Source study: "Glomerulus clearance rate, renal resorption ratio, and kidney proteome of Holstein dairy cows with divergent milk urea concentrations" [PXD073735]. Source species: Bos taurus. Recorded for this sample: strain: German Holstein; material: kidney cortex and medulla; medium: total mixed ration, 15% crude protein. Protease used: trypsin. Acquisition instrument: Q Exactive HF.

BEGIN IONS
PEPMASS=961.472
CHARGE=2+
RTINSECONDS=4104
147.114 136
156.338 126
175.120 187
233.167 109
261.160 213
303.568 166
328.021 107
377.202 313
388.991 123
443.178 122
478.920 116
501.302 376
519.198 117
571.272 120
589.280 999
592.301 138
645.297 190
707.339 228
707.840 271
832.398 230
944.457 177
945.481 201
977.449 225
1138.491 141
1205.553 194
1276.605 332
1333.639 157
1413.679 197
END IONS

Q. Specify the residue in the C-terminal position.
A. Lysine [K].

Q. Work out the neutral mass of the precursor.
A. The m/z less the proton mass (1.00728), all multiplied by 2, is 1920.929 Da.

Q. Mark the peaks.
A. 147.114 = y1, 377.202 = y3, 589.280 = y5, 977.449 = y8, 1205.553 = y10, 1276.605 = y11, 1413.679 = y12, 707.339 = y12++, 261.160 = b2, 832.398 = b7, 945.481 = b8, 1333.639 = b11, 571.272 = y5-H2O, 233.167 = a2, 443.178 = int. PDTE, 707.840 = y12++ M+1

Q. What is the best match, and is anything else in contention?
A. LFTFHADIC(pam)TLPDTEK (99%)

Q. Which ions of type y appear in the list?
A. y1, y3, y5, y8, y10, y11 and y12.